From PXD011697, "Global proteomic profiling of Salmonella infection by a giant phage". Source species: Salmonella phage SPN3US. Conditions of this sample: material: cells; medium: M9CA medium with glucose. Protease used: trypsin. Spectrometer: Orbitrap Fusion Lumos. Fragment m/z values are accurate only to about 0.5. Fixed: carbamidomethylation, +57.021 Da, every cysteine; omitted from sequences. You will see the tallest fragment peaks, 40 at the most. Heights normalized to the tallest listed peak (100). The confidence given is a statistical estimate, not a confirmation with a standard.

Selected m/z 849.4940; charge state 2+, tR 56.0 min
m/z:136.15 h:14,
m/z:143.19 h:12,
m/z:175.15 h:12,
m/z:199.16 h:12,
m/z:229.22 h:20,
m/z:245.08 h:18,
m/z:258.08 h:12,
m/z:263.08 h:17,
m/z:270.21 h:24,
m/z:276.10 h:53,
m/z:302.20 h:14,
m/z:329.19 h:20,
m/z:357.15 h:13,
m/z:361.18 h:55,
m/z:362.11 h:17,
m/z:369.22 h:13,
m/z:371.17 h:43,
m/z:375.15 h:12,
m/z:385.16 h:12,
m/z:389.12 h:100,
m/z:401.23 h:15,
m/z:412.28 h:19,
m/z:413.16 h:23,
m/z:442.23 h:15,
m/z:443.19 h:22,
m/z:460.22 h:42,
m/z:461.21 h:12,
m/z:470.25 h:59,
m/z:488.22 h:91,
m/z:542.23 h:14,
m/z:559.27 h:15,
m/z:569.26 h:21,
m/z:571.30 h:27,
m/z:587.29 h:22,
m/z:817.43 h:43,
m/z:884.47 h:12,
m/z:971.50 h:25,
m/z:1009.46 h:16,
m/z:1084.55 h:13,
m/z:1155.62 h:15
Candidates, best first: {"AAADLTAISGQKPLITK": 0.99}
Cleavages seen: 8 of 16; Stretches of unproven order: A1-D4, G10-K12, P13-L14, I15-K17
Matched peaks:
- 361.18: y3
- 571.30: y5
- 884.47: y8
- 443.19: y8²⁺
- 971.50: y9
- 1084.55: y10
- 1155.62: y11
- 329.19: b4
- 442.23: b5
- 569.26: y11-H2O²⁺
- 362.11: y3 M+1